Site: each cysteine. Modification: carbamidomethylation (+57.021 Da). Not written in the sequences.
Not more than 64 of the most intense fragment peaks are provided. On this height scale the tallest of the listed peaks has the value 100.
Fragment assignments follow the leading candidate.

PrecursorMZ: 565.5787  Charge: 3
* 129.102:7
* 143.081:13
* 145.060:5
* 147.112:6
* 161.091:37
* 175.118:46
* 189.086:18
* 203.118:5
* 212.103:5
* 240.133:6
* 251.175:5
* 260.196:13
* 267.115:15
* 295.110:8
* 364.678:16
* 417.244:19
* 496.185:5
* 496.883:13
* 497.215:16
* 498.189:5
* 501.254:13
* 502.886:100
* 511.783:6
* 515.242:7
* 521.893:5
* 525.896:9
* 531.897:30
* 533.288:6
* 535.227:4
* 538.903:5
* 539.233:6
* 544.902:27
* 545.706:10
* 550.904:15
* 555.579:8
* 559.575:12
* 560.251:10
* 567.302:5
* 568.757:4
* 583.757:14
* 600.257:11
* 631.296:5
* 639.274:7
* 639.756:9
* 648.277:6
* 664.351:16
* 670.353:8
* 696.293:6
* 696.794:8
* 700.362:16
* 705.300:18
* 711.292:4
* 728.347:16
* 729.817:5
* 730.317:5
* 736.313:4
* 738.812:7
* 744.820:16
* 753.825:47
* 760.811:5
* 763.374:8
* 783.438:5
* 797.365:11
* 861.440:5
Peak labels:
* 175.12 = y1+
* 417.24 = y3+
* 700.36 = y6+
* 648.28 = y12++
* 705.30 = y13++
* 753.83 = y14++
* 502.89 = y14+++
* 531.90 = y15+++
* 189.09 = b2+
* 515.24 = y4-NH3+
* 639.27 = y12-H2O++
* 696.29 = y13-H2O++
* 744.82 = y14-H2O++
* 161.09 = a2+
* 559.58 = p-H2O+++
* 696.79 = y13-H2O++ 13C
Peptide candidates:
1. TSPNEGLSGNPADLER with a calcium ion in place of two protons (+37.947 Da); the site is not settled	40%
Neutral mass: 1693.714 Da

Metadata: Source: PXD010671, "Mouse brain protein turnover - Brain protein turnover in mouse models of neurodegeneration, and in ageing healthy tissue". The sample material stems from Mus musculus. The protease used was trypsin. Instrument and fragmentation method: Q Exactive, HCD.